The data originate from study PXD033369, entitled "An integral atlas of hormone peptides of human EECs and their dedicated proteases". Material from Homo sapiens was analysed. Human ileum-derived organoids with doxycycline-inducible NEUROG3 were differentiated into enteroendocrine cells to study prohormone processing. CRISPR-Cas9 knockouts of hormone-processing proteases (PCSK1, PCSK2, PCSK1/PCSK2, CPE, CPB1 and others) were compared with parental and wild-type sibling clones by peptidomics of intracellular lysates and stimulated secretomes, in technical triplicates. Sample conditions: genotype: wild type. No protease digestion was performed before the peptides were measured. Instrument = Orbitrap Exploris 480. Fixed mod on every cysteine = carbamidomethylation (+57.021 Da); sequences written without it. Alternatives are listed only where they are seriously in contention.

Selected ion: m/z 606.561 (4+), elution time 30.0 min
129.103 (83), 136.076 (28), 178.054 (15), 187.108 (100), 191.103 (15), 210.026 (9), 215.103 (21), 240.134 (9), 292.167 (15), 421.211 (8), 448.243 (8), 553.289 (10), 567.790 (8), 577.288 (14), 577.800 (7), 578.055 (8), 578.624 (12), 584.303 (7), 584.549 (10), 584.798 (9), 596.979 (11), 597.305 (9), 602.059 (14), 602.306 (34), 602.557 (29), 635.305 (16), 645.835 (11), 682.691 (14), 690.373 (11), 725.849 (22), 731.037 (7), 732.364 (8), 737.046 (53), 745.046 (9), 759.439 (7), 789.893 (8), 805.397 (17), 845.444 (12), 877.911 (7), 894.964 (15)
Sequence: DVYKEPLKCGVSNKDIEKETA
Posterior probability: 99%
Elemental formula: C104H171N27O37S
Calculated monoisotopic mass: 2422.2050 Da
Cleavages seen: 14 of 20
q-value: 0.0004
Order taken from the database: K4-E5, G10-V11, S12-K14, K18-E19, T20-A21
Peak assignments:
129.103 83 ?
136.076 28 imm(Y)
178.054 15 ?
187.108 100 a2
191.103 15 y2
210.026 9 ?
215.103 21 b2
240.134 9 ?
292.167 15 internal YK
421.211 8 internal YKE
448.243 8 y4
553.289 10 ?
567.790 8 y10++
577.288 14 y5
577.800 7 y20++++
578.055 8 y20++++ M+1
578.624 12 b15+++
584.303 7 ?
584.549 10 ?
584.798 9 ?
596.979 11 y16+++
597.305 9 ?
602.059 14 prec-H2O++++
602.306 34 prec-NH3++++
602.557 29 prec-NH3++++ M+1
635.305 16 b5
645.835 11 y12++
682.691 14 y18+++
690.373 11 y6
725.849 22 y13++
731.037 7 ?
732.364 8 b6
737.046 53 y19+++
745.046 9 b19+++
759.439 7 ?
789.893 8 y14++
805.397 17 y7
845.444 12 b7
877.911 7 ?
894.964 15 y16++